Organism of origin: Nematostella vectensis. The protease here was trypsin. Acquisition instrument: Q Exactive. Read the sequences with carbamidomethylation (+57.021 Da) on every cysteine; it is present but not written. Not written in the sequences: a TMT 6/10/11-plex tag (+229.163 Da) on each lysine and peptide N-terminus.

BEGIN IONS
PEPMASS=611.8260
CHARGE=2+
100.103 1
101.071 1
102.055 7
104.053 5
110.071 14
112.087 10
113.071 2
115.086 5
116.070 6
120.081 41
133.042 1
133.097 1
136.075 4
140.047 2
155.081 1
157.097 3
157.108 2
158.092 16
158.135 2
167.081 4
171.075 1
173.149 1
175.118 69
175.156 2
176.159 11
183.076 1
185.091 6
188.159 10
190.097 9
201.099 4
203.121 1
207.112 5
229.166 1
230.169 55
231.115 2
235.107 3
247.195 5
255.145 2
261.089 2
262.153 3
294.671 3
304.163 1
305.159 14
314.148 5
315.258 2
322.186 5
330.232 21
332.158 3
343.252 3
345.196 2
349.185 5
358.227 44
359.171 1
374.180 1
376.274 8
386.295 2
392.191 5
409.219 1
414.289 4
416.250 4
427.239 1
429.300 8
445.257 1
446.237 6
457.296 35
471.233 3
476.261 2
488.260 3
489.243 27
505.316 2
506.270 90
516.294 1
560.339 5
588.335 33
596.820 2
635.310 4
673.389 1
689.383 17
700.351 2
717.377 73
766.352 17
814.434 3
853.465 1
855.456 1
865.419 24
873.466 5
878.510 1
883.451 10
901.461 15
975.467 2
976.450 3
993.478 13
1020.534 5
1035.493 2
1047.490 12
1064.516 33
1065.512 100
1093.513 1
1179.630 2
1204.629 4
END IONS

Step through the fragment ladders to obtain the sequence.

The neutral mass is 1221.637 Da for the 2+ precursor at m/z 611.8260.

From the C-terminus, the y series, with water plus one proton (19.018) as its origin:
y1 175.118: +156.100 = R
y2 322.186: +147.068 = F
y3 409.219: +87.033 = S
y4 506.270: +97.051 = P
y5 635.310: +129.040 = E
y6 766.352: +131.042 = M
y7 865.419: +99.067 = V
From: last y ion; to: whole peptide (MH+); difference: 357.23 = Q with the terminal +229.16

Reading the b ions from the N-terminus, with a proton (1.007) as the start:
b1 358.227: +357.220 = Q with the terminal +229.16
b2 457.296: +99.069 = V
b3 588.335: +131.039 = M
b4 717.377: +129.042 = E
b5 814.434: +97.057 = P
b6 901.461: +87.027 = S
Final b -> MH+ less water: 303.17 = a gap, perhaps F + R

Answer: the peptide is QVMEPSFR, with calculated mass 1221.638 Da.

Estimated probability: 99%
What each peak is:
y(4) 506.270
b(4) 717.377
y(1) 175.118
tag ion 230.169
b(1) 358.227
immonium F 120.081
b(2) 457.296
b(3) 588.335
y(4)-NH3 489.243
y(7) 865.419
a(1) 330.232
y(6) 766.352
a(4) 689.383
y(1)-NH3 158.092
b(6) 901.461
y(2)-NH3 305.159
b(6)-H2O 883.451
immonium R-NH3 112.087
a(2) 429.300
immonium E 102.055
int PS 185.091
y(2) 322.186
int SF-CO 207.112
immonium M 104.053
int PSF-H2O 314.148
a(6) 873.466
a(3) 560.339
y(3)-NH3 392.191
int PS-H2O 167.081
y(5) 635.310
b(5) 814.434
int PS-CO 157.097
y(4)-H2O 488.260
int PSF 332.158
int SF 235.107
y(1)-H2O 157.108
int ME 261.089
b(4)-NH3 700.351
int VM 231.115
int VM-CO 203.121
y(3) 409.219
immonium Q 101.071